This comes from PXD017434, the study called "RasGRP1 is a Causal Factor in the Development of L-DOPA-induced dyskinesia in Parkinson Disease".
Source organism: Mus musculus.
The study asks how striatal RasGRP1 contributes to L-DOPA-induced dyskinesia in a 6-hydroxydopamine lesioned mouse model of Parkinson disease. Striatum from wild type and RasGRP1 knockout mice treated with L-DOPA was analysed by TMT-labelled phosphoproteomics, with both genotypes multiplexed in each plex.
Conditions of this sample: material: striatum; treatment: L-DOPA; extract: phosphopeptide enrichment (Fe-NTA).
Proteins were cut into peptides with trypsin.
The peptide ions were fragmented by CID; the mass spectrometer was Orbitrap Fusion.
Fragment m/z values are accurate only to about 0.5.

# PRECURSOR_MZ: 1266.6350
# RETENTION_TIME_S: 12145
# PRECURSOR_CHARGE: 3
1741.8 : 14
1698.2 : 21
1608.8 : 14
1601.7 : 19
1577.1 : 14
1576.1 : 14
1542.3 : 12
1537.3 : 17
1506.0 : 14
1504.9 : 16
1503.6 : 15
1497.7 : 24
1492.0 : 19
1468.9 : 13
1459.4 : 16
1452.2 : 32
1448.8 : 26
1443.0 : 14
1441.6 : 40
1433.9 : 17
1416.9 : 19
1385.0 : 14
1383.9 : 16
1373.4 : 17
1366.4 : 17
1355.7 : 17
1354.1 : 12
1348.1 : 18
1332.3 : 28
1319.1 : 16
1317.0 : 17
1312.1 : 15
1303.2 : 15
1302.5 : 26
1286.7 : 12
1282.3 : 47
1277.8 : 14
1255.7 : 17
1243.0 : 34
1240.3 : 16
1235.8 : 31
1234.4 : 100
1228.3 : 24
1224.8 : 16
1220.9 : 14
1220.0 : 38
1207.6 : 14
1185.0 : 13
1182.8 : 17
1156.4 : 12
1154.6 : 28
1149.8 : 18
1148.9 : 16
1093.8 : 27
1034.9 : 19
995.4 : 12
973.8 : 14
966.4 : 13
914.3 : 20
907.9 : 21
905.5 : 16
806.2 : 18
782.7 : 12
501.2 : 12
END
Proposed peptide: [+229.1629]-HLSNVSSTGSIDM[+15.9949]VDS[+79.9663]PQLATLADEVSASLAK[+229.1629], 55%; or [+229.1629]-HLSNVSSTGS[+79.9663]IDM[+15.9949]VDSPQLATLADEVSASLAK[+229.1629], 10%; or [+229.1629]-HLSNVS[+79.9663]STGSIDM[+15.9949]VDSPQLATLADEVSASLAK[+229.1629], 10%; or [+229.1629]-HLSNVSS[+79.9663]TGSIDM[+15.9949]VDSPQLATLADEVSASLAK[+229.1629], 10%
Measured neutral mass: 3796.883 Da
Ion assignments, taking the likeliest candidate:
1220.0,y10+
1433.9,y12+
1504.9,y13+
1416.9,y12-NH3+
1224.8,b21-H2O++
1492.0,b27-H3PO4++
1234.4,parent-H3PO4+++
1220.9,y10+ 13C
1506.0,y13+ 13C